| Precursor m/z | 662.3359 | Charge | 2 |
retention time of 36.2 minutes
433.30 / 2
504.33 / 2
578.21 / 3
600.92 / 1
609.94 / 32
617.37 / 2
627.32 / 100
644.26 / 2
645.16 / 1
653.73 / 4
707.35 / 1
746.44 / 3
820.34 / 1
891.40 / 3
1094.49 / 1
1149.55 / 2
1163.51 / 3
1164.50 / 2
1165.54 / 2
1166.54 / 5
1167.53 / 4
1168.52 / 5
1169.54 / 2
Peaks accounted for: 578.21 -> y(4), 891.40 -> y(7) +AIE, 433.30 -> b(1) +[+304.2071]-Q, 504.33 -> b(2) +A, 617.37 -> b(3) +I, 746.44 -> b(4) +E, 1149.55 -> b(7) +NC[+57.0215]E
Top hit: [+304.2071]-QAIENC[+57.0215]ER (probable, 90%)
Precursor error: -0.1 ppm
Residues the ladder does not order: N5-E7

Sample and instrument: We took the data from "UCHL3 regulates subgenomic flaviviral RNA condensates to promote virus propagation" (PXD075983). The sample derives from Homo sapiens. The study asks which host proteins associate with Zika virus subgenomic flaviviral RNA (sfRNA) during infection. HEK293 cells expressing a BoxB-tagged sfRNA or a control RNA motif together with the BASU biotin ligase were infected with Zika virus or mock-infected, and biotinylated proteins were captured on streptavidin and quantified by isobaric-labelled LC-MS/MS. Conditions of this sample: strain: HEK293; material: streptavidin pulldown of cell lysate; extract: biotinylated proteins (BASU proximity labelling, streptavidin enrichment); mixed conditions: ZIKV sfRNA-BoxB or control RNA motif, Zika virus or mock infection. Digestion: trypsin. Acquisition details: instrument Q Exactive HF, fragmentation CID. Fragments were measured at unit resolution, so match them within 0.5 m/z.